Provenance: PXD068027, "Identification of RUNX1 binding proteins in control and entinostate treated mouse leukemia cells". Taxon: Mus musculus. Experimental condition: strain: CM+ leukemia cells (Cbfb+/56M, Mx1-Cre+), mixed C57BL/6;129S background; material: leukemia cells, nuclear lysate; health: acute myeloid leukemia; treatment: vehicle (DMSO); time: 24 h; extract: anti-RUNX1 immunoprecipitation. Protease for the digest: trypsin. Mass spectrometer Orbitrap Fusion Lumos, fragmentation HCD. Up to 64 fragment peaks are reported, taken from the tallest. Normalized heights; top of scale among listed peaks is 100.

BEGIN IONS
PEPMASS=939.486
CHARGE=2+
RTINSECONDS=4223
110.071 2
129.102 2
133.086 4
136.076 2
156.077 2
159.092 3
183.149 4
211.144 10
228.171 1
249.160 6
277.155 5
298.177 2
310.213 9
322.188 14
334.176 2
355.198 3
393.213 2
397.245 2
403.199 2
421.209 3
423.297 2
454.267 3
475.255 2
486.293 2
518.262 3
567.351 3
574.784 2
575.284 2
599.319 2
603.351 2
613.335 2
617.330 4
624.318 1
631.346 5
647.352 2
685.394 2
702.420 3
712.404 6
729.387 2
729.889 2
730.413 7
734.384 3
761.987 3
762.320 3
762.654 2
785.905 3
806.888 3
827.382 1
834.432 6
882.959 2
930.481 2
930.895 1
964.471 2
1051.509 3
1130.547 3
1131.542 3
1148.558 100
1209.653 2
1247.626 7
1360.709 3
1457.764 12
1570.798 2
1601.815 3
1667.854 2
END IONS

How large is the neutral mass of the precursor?
Multiplying (m/z − 1.00728) by 2 gives a neutral mass of 1876.957 Da.

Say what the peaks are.
- y2 +FR, 322.188
- y5 +PLD, 647.352
- y6 +S, 734.384
- y8 +TE, 964.471
- y9 +S, 1051.509
- y10 +P, 1148.558
- y10++, 574.784
- y11 +V, 1247.626
- y11++, 624.318
- y12 +L, 1360.709
- y13 +P, 1457.764
- y13++, 729.387
- y15 +GS, 1601.815
- b2 +LY, 277.155
- b3 +G, 334.176
- b4 +S, 421.209
- b5 +P, 518.262
- b6 +L, 631.346
- b7 +V, 730.413
- y10-H2O, 1130.547
- y10-NH3, 1131.542
- b4-H2O, 403.199
- b6-H2O, 613.335
- b7-H2O, 712.404
- a2, 249.160
- a4, 393.213
- a6, 603.351
- a7, 702.420
- parent-H2O++, 930.481
- PL-CO internal, 183.149
- PL internal, 211.144
- SPL internal, 298.177
- PLV internal, 310.213
- GSPL internal, 355.198
- SPLV internal, 397.245
- Y immonium, 136.076
- y10++ isotope, 575.284
- y13++ isotope, 729.889

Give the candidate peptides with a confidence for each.
- LYGSPLVPSTESPLDFR [firm, 99%]

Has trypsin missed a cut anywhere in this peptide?
No.